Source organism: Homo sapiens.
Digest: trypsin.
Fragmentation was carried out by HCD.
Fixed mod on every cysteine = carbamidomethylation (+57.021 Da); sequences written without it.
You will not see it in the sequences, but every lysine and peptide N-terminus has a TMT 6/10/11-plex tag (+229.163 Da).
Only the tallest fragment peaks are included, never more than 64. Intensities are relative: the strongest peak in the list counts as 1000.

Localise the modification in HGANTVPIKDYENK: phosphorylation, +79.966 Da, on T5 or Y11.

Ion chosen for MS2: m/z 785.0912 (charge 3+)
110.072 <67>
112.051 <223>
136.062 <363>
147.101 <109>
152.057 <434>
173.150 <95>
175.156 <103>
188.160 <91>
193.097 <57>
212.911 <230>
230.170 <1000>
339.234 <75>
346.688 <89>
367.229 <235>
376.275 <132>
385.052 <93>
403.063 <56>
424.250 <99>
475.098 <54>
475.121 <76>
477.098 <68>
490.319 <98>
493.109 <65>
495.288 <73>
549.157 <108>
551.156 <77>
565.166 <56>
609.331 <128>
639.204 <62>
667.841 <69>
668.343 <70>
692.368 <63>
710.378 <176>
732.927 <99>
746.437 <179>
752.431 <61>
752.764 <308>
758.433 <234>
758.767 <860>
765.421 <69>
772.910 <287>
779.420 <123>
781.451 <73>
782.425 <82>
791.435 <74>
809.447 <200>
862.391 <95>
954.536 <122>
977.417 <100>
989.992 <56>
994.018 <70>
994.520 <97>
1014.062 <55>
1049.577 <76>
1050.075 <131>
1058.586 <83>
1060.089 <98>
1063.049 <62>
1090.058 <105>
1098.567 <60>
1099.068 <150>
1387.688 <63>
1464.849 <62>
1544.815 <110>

The modified residue is Y11: HGANTVPIKDY[+79.9663]ENK. The modification must be on Y11, not on T5, to fit b10^2 at 746.437, y8^2 at 772.910 and b6 at 809.447.

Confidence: high
Annotated peaks:
376.275: y1
490.319: y2
862.391: y4
977.417: y5
667.841: y6^2
1544.815: y8
772.910: y8^2
994.018: y13^2
367.229: b1
424.250: b2
495.288: b3
609.331: b4
710.378: b5
809.447: b6
746.437: b10^2
692.368: b5-H2O
346.688: b5-H2O^2
791.435: b6-H2O
339.234: a1
781.451: a6
752.431: precursor-H3PO4^3
779.420: precursor-NH3^3
110.072: imm(H)
230.170: intact tag
668.343: y6^2+i
994.520: y13^2+i